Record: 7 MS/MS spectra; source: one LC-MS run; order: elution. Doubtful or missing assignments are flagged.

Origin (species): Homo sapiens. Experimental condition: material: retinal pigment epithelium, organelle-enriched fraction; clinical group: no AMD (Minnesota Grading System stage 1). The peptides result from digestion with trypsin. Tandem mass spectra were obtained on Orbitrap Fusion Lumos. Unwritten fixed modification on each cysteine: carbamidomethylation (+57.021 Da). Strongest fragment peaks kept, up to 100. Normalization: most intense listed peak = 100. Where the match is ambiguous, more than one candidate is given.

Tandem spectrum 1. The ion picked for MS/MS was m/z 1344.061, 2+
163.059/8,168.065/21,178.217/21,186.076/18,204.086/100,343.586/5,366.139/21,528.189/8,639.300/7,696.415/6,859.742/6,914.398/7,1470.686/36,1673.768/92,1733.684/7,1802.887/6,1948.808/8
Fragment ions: nothing assigned
What it could be: unassigned

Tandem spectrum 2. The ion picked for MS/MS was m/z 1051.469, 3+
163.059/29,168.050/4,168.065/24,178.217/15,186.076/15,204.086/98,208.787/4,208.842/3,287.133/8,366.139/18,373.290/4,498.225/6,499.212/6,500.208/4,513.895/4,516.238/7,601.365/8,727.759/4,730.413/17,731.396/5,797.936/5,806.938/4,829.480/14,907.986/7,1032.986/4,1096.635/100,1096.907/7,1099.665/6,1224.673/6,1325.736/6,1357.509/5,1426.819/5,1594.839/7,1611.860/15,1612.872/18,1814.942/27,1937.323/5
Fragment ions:
* 601.365 = y6
* 730.413 = y7
* 829.480 = y8
* 1096.635 = y11
* 1224.673 = y12
* 1325.736 = y13
* 287.133 = b3
* 516.238 = b5
* 498.225 = b5-H2O
* 499.212 = b5-NH3
* 168.065 = HexNAc-2H2O
* 186.076 = HexNAc-H2O
* 204.086 = HexNAc
* 366.139 = HexHexNAc
* 907.986 = Y1++
* 1611.860 = Y0
* 1814.942 = Y1
* 1612.872 = Y0 isotope
What it could be:
1. AN[Glycan:HexNAc2Hex7]TTQPGIVEGGQVLK (prob. 90%)
Mods: an N-glycan of composition HexNAc2Hex7 on N2; Formula: C127H214N22O69; Bonds covered: 6 of 15; Protein match: Integrin alpha-V (ITGAV, P06756)

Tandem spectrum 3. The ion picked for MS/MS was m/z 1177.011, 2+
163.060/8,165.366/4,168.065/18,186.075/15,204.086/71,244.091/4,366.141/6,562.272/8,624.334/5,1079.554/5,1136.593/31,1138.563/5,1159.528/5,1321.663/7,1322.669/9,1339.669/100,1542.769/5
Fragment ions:
* 624.334 = y5
* 244.091 = b2
* 168.065 = HexNAc-2H2O
* 186.075 = HexNAc-H2O
* 204.086 = HexNAc
* 366.141 = HexHexNAc
* 1136.593 = Y0
* 1339.669 = Y1
* 1542.769 = Y2
What it could be:
1. ENVGIYN[Glycan:HexNAc2Hex5]LSK (prob. 90%)
Mods: an N-glycan of composition HexNAc2Hex5 on N7; Formula: C96H157N15O52; Bonds covered: 2 of 9

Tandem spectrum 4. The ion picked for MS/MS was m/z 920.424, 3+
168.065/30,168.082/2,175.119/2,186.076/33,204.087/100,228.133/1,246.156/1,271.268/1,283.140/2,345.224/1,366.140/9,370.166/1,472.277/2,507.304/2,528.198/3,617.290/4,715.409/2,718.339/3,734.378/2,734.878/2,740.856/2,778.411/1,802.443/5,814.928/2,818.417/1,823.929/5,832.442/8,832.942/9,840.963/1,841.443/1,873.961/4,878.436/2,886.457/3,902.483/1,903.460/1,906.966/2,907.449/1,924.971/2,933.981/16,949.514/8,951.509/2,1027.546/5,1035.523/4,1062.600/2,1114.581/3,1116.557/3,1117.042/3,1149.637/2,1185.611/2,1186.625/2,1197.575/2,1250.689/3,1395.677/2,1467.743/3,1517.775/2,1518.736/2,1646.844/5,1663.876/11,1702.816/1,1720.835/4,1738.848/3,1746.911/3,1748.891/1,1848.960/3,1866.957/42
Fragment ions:
* 472.277 = y4
* 715.409 = y6
* 802.443 = y7
* 949.514 = y8
* 1062.600 = y9
* 1149.637 = y10
* 1250.689 = y11
* 1517.775 = b14
* 168.065 = HexNAc-2H2O
* 186.076 = HexNAc-H2O
* 204.087 = HexNAc
* 366.140 = HexHexNAc
* 528.198 = Hex2HexNAc
* 832.442 = Y0++
* 933.981 = Y1++
* 1035.523 = Y2++
* 1116.557 = Y3++
* 1197.575 = Y4++
* 1663.876 = Y0
* 1866.957 = Y1
* 228.133 = int. LN
* 832.942 = Y0++ isotope
What it could be:
1. GELN[Glycan:HexNAc3Hex3]TSIFSSRPIDK (prob. 90%)
Mods: an N-glycan of composition HexNAc3Hex3 on N4; Formula: C114H187N23O55; Bonds covered: 8 of 14; Protein match: Prenylcysteine oxidase 1 (PCYOX1, Q9UHG3)

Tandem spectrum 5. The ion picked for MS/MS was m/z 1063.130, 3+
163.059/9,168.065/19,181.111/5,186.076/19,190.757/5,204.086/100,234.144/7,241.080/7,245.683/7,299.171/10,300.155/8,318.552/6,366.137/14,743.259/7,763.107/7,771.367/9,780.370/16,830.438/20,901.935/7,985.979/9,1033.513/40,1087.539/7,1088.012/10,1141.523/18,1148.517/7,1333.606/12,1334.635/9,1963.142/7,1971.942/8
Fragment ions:
* 234.144 = y2
* 830.438 = y9
* 780.370 = y15++
* 299.171 = b3
* 1141.523 = b10
* 771.367 = y15-H2O++
* 168.065 = HexNAc-2H2O
* 186.076 = HexNAc-H2O
* 204.086 = HexNAc
* 366.137 = HexHexNAc
* 985.979 = Y0++
* 1087.539 = Y1++
* 300.155 = int. GLE
What it could be:
1. LQGLENWGQDPGVSAN[Glycan:HexNAc2Hex5]ASK (prob. 90%)
Mods: an N-glycan of composition HexNAc2Hex5 on N16; Formula: C130H207N27O65; Bonds covered: 4 of 18; Protein match: Pre-B-cell leukemia transcription factor-interacting protein 1 (PBXIP1, Q96AQ6)

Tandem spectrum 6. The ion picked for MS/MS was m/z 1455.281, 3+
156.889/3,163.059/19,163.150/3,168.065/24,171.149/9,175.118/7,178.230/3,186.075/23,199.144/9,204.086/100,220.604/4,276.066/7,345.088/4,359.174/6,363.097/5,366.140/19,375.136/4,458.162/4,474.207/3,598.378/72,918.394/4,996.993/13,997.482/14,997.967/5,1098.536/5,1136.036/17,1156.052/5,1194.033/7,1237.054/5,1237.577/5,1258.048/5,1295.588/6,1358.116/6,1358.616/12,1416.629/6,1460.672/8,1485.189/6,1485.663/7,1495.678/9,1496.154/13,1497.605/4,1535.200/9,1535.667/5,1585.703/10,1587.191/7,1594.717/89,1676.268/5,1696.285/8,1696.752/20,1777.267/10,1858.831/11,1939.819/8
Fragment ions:
* 175.118 = y1
* 598.378 = y5
* 199.144 = b2
* 359.174 = b3
* 474.207 = b4
* 918.394 = b8
* 171.149 = a2
* 168.065 = HexNAc-2H2O
* 186.075 = HexNAc-H2O
* 204.086 = HexNAc
* 366.140 = HexHexNAc
* 1594.717 = Y1++
* 1777.267 = Y3++
* 276.066 = int. CD
* 345.088 = int. CDS-H2O
* 363.097 = int. CDS
* 375.136 = int. VCD
What it could be:
1. VVCDSLEDYDTLGTLCN[Glycan:HexNAc2Hex6]STEDGPIRR (prob. 90%)
Mods: an N-glycan of composition HexNAc2Hex6 on N17; Formula: C174H283N37O88S2; Bonds covered: 6 of 25; Protein match: 5,6-dihydroxyindole-2-carboxylic acid oxidase (TYRP1, P17643)

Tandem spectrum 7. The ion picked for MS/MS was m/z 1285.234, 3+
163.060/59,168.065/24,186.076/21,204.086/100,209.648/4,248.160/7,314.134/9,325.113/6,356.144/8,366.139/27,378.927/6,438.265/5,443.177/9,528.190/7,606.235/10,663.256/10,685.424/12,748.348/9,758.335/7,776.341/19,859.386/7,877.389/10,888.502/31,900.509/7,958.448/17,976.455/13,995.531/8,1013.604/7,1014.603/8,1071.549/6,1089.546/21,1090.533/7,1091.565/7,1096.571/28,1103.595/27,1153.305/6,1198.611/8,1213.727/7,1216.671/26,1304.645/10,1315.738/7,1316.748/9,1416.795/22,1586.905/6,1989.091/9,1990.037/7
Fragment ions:
* 248.160 = y2
* 685.424 = y6
* 900.509 = y8
* 1013.604 = y9
* 1213.727 = y11
* 314.134 = b3
* 443.177 = b4
* 606.235 = b5
* 663.256 = b6
* 776.341 = b7
* 877.389 = b8
* 976.455 = b9
* 1089.546 = b10
* 1304.645 = b12
* 758.335 = b7-H2O
* 859.386 = b8-H2O
* 958.448 = b9-H2O
* 1071.549 = b10-H2O
* 748.348 = a7
* 168.065 = HexNAc-2H2O
* 186.076 = HexNAc-H2O
* 204.086 = HexNAc
* 366.139 = HexHexNAc
* 528.190 = Hex2HexNAc
* 1096.571 = Y1++
* 1989.091 = Y0
* 356.144 = int. PEE
* 1014.603 = y9 isotope
What it could be:
1. SPEEYGITVISQPLN[Glycan:HexNAc2Hex9]LTK (prob. 90%)
Mods: an N-glycan of composition HexNAc2Hex9 on N15; Formula: C159H261N23O85; Bonds covered: 10 of 17; Protein match: Retinal-specific phospholipid-transporting ATPase ABCA4 (ABCA4, P78363)